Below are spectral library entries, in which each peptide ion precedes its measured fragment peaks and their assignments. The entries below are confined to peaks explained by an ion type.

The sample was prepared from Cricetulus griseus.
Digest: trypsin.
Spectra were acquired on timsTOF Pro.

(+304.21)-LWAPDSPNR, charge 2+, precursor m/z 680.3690
pk 1359.7360 100 p
pk 942.4440 11 y8
pk 887.4950 7 b5
pk 756.3630 9 y7
pk 685.3290 11 y6
pk 675.4140 14 b3
pk 668.3050 8 y6-17
pk 604.3750 9 b2
pk 473.2460 31 y4
pk 418.2970 11 b1
pk 390.3030 6 a1
pk 369.1870 17 y3-17
Confidence: very high, 99%